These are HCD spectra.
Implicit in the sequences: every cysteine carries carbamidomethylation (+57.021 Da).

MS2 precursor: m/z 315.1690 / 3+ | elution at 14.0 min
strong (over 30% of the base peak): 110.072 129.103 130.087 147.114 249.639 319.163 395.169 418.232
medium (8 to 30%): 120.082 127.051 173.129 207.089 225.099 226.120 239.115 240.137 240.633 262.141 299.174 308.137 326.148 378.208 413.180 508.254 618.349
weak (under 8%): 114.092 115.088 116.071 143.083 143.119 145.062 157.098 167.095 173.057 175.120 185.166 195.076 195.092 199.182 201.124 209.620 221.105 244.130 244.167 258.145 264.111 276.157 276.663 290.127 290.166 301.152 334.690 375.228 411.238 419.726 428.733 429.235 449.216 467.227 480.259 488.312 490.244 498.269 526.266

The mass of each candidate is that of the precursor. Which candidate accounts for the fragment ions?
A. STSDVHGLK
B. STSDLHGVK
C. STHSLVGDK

Choice C, STHSLVGDK. Matched b and y ions by option: 4 for A, 4 for B and 11 for C.

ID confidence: 99%
Ions assigned: 147.114 y1, 262.141 y2, 319.163 y3, 418.232 y4, 209.620 y4++, 618.349 y6, 378.208 y7++, 428.733 y8++, 326.148 b3, 413.180 b4, 526.266 b5, 129.103 y1-H2O, 130.087 y1-NH3, 244.130 y2-H2O, 301.152 y3-H2O, 419.726 y8-H2O++, 308.137 b3-H2O, 395.169 b4-H2O, 508.254 b5-H2O, 498.269 a5, 145.062 int(GD-CO), 157.098 int(VG), 173.057 int(GD), 173.129 int(SL-CO), 201.124 int(SL), 207.089 int(HS-H2O), 221.105 int(TH-H2O), 225.099 int(HS), 239.115 int(TH), 110.072 imm H